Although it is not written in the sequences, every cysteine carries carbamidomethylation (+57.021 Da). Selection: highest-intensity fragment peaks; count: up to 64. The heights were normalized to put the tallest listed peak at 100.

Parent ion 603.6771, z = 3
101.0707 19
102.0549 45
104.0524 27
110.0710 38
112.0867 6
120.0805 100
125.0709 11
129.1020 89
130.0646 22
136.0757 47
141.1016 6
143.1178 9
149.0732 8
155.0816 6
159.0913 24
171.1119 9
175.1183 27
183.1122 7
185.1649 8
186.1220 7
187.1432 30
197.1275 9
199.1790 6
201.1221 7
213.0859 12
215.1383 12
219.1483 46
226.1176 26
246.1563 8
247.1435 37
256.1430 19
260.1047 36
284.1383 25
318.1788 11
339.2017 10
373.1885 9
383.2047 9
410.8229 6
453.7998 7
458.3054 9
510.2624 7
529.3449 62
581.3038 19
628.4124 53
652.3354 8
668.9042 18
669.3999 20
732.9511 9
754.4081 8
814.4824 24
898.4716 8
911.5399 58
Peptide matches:
1. FVAPGALGNAPWVALVAR (confidence 0.99)
Elemental formula: C86H133N23O20
Monoisotopic mass: 1808.0097 Da
Explained intensity: 52%
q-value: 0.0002
Residues whose order the peaks leave open: F1-V2, P4-A10, L15-V16
Peaks accounted for: immonium F 120.0805, y5 529.3449, y8 911.5399, y6 628.4124, a2 219.1483, b2 247.1435, y1 175.1183, int. APG 226.1176, int. PW 284.1383, immonium W 159.0913, y7 814.4824, int. PW-CO 256.1430, b3 318.1788, int. PGAL 339.2017, int. VA 171.1119, int. PWV 383.2047, int. VA-CO 143.1178, y4 458.3054, b10 898.4716, y2 246.1563, int. PGALGN 510.2624, int. PG 155.0816, immonium R-NH3 112.0867

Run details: Source organism: Mus musculus. Sample details: strain: RAW264.7; material: small extracellular vesicles from maturing osteoclasts; treatment: RANKL 100 ng/mL and M-CSF 10 ng/mL; medium: alpha-MEM with 10% FBS; extract: 100,000 g pellet, tryptic digest. Protein cleavage by trypsin. Data acquired on Q Exactive.